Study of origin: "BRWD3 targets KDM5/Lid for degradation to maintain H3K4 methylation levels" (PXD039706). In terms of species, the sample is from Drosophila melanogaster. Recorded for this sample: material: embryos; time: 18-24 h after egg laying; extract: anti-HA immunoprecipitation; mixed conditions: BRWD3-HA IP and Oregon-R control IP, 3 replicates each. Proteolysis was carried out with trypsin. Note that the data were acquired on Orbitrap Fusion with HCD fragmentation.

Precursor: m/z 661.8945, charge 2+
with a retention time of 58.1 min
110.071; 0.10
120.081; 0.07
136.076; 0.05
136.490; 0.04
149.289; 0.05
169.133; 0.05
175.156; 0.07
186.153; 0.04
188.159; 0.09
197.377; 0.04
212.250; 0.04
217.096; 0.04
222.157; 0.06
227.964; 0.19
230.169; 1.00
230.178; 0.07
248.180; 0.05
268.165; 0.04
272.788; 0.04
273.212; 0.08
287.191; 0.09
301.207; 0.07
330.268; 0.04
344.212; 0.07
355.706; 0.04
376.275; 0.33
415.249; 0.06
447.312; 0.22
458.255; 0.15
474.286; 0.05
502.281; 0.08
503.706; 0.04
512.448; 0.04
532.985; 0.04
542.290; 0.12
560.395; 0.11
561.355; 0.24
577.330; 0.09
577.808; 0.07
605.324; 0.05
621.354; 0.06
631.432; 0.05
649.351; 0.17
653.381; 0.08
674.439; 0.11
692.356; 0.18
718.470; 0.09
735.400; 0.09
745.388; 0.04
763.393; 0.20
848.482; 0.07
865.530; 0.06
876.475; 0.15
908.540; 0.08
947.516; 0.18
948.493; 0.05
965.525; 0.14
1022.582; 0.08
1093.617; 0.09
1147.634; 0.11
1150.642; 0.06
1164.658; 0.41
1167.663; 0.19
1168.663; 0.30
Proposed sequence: (tmt)-GGNFSALAK(tmt) (0.99)
Precursor mass error: -1.2 ppm | Share of listed intensity explained: 46% | Bonds covered: 8 of 8 | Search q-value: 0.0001
Fragment matches: 120.08 = imm F | 230.17 = intact tag | 287.19 = b1 | 344.21 = b2 | 376.28 = y1 | 447.31 = y2 | 458.26 = b3 | 560.40 = y3 | 577.33 = a4 | 605.32 = b4 | 631.43 = y4 | 653.38 = prec-NH3++ | 692.36 = b5 | 718.47 = y5 | 735.40 = a6 | 745.39 = b6-H2O | 763.39 = b6 | 848.48 = a7 | 865.53 = y6 | 876.48 = b7 | 947.52 = b8